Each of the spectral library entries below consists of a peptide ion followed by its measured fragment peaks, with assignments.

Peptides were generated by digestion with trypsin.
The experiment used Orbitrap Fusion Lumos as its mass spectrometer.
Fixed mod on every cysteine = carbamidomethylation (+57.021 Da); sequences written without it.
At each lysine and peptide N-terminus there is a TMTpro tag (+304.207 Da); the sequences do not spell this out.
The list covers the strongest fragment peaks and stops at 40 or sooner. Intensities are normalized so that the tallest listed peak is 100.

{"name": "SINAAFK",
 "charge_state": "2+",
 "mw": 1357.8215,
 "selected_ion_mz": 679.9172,
 "mz_values": [226.826, 232.177, 233.180, 305.214, 364.252, 374.235, 388.287, 392.246, 451.320, 477.335, 487.322, 505.330, 591.379, 598.388, 619.373, 662.415, 669.425, 670.915, 671.405, 690.410, 694.368, 733.453, 740.461, 761.447, 854.505, 880.516, 908.515, 926.524, 965.520, 966.514, 967.597, 1054.621, 1126.655, 1179.683, 1180.669, 1196.708, 1197.692, 1198.690, 1202.702, 1226.688],
 "intensity_values": [8.1, 6.3, 13.9, 11.8, 5.0, 2.4, 4.5, 27.2, 30.8, 6.7, 3.0, 13.3, 3.1, 29.1, 27.4, 7.1, 24.8, 3.8, 8.6, 28.4, 2.8, 4.3, 14.9, 37.7, 21.6, 4.6, 20.3, 4.0, 2.7, 3.3, 8.6, 10.6, 9.2, 5.2, 12.2, 3.0, 84.4, 100.0, 16.8, 2.4],
 "annotation": ["", "", "", "intact tag", "a1", "", "", "b1", "y1", "a2", "b2-H2O", "b2", "a3", "y2", "b3", "a4", "y3", "precursor-H2O(2+)", "precursor-NH3(2+)", "b4", "", "a5", "y4", "b5", "y5", "a6", "b6", "", "", "", "y6", "", "", "", "", "", "", "", "", ""]}
Estimated confidence: confident